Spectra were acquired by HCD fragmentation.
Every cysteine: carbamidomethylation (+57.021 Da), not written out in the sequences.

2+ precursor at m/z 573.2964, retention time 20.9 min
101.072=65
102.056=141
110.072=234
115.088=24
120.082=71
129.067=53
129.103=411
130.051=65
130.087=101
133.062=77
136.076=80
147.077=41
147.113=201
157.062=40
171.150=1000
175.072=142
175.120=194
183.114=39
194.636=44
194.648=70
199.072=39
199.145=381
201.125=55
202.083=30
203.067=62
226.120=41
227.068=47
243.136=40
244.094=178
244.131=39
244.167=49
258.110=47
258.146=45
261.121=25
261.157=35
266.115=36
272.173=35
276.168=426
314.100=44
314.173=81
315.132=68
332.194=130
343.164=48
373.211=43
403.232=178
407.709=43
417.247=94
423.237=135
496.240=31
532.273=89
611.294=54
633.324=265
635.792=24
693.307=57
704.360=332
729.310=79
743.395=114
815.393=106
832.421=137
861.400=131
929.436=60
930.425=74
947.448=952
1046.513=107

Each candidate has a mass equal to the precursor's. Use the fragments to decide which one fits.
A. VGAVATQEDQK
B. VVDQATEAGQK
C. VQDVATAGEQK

The answer is B. Matched b and y ion counts: 2 for A, 11 for B and 6 for C.

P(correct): 99%
Explained peaks:
a2	171.150
y9	947.448
y1-H2O	129.103
b2	199.145
y7	704.360
y6	633.324
y1	147.113
internal DQ	244.094
y4	403.232
E immonium	102.056
y8	832.421
y3	332.194
y10	1046.513
y8-NH3	815.393
y1-NH3	130.087
y5	532.273
b3	314.173
y9-NH3	930.425
internal DQA	315.132
Q immonium	101.072
y9-H2O	929.436
internal AG	129.067
internal VDQ	343.164
internal EAG	258.110
y2-NH3	258.146
y8-H2O++	407.709
b5-NH3	496.240